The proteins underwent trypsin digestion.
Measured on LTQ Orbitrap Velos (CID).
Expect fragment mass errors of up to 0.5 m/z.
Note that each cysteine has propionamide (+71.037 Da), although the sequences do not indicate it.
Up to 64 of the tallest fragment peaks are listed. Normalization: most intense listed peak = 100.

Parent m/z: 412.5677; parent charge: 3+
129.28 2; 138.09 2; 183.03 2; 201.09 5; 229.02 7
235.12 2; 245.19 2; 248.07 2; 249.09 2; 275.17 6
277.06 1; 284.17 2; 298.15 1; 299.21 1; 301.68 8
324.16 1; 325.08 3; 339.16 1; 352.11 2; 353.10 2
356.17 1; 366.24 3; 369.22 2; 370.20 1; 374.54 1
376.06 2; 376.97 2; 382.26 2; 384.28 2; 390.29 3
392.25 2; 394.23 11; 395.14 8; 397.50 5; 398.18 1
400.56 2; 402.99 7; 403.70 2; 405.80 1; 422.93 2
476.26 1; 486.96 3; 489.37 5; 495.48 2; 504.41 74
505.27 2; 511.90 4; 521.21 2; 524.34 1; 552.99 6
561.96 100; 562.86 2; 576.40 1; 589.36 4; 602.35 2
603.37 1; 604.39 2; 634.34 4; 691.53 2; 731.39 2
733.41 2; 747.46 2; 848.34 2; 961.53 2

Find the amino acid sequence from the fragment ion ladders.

The neutral mass calculated from the precursor m/z 412.5677 and charge 3+ is 1234.681 Da.

We read the y series from the C-terminus, starting from water plus a proton (19.018):
y2 275.17: +256.15 = maybe K/Q + K/Q
y3 390.29: +115.12 = D
y4 489.37: +99.08 = V
y5 602.35: +112.98 = L/I
y6 731.39: +129.04 = E
What remains between the final y ion and the whole peptide (MH+)? 504.30 = a gap that this step does not resolve

b ions: N-terminus first, starting mass one proton (1.007):
b2 229.02: +228.01 = a mass that would fit D + L/I, or E + V, or M + P, or N + N
b3 392.25: +163.23 = Y
b5 634.34: +242.09 = a mass that would fit E + L/I, or K/Q + N
b6 747.46: +113.12 = L/I
b8 961.53: +214.07 = a mass that would fit D + V, or L/I + T
Step from the last b ion to MH+ less water: 256.15 = maybe K/Q + K/Q

b 392.25 plus y 731.39 differs from the neutral mass plus two protons by 113.06 = L/I

Reading, N- to C-terminus: <gap 228.01>YLELVD<gap 256.15> (unresolved stretches are given as masses). Read L as L or I.

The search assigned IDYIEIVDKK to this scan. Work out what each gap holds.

ID accounts for the 228.01 gap (calc. 228.111).
KK accounts for the 256.15 gap (calc. 256.190).
Total: 1234.681 Da calculated, 1234.681 Da from the precursor.

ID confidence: firm
Peaks accounted for: [(275.17, "y2"), (390.29, "y3"), (489.37, "y4"), (602.35, "y5"), (301.68, "y5²⁺"), (731.39, "y6"), (366.24, "y6²⁺"), (422.93, "y7²⁺"), (504.41, "y8²⁺"), (561.96, "y9²⁺"), (229.02, "b2"), (392.25, "b3"), (634.34, "b5"), (747.46, "b6"), (961.53, "b8"), (201.09, "a2")]